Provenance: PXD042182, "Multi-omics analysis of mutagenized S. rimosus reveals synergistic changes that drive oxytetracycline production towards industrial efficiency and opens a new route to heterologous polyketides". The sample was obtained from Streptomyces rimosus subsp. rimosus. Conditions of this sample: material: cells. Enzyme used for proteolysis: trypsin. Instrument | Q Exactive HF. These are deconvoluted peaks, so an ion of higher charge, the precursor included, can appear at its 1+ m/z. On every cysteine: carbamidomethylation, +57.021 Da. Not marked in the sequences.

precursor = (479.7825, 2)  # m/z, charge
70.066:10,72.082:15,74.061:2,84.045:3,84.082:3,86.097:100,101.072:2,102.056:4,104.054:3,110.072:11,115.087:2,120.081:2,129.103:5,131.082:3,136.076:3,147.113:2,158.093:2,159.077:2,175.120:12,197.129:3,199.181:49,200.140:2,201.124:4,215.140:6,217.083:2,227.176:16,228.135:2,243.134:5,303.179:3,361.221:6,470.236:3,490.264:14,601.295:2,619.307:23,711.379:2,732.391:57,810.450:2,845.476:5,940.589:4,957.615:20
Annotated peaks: imm V at 72.082, imm E-H2O at 84.045, imm L/I at 86.097, imm E at 102.056, y1-NH3 at 158.093, y1 at 175.120, a2 at 199.181, internal IE-CO at 215.140, internal ES at 217.083, b2 at 227.176, internal IE at 243.134, y3 at 361.221, y4 at 490.264, y5-H2O at 601.295, y5 at 619.307, y6 at 732.391, y7 at 845.476
Candidate sequences: {"LIIEESVR": 0.99}
PTMs: none
Elemental formula: C42H75N11O14
From protein: Betaine aldehyde dehydrogenase (gbsA2, A0ABY3Z0N0)
Protein positions: 299-306
Taxon: Streptomyces rimosus
Neutral mass: 957.550 Da
Order taken from the database: S6-V7